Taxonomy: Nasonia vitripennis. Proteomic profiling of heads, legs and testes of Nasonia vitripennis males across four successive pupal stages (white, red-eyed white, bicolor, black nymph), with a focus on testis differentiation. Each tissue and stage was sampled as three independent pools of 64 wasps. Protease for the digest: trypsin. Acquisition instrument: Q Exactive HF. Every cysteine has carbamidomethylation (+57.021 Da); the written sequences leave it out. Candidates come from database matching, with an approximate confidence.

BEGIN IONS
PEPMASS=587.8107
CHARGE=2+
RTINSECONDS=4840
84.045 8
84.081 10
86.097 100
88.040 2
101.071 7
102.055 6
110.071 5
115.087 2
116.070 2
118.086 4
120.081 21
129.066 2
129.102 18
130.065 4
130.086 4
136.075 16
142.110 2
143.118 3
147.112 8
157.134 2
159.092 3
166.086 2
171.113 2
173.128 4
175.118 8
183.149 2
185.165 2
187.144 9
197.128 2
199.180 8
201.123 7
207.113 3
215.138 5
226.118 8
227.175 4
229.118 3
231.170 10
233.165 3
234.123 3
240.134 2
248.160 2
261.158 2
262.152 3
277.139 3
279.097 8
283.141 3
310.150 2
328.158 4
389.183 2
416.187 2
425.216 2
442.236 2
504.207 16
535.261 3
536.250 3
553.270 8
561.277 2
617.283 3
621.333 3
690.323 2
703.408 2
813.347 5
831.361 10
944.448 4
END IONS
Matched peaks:
mz,ion
118.086,y(1)
231.170,y(2)
328.158,b(4)
425.216,b(5)
553.270,b(6)
831.361,b(8)
944.448,b(9)
310.150,b(4)-H2O
535.261,b(6)-H2O
536.250,b(6)-NH3
813.347,b(8)-H2O
101.071,a(1)
129.066,internal AG
199.180,internal LL-CO
201.123,internal DL-CO
226.118,internal PQ
227.175,internal LL
229.118,internal DL
279.097,internal YD
389.183,internal PQY
504.207,internal PQYD
84.045,immonium Q-NH3
86.097,immonium L/I
88.040,immonium D
136.075,immonium Y
Call: QAGAPQYDLLV
Estimated probability: 99%
Could also be: none close
Theoretical neutral mass: 1173.6030 Da; Bonds covered: 6 of 10; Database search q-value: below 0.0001; Observed mass: 1173.607 Da; Stretches of unproven order: Q1-A4, Y7-D8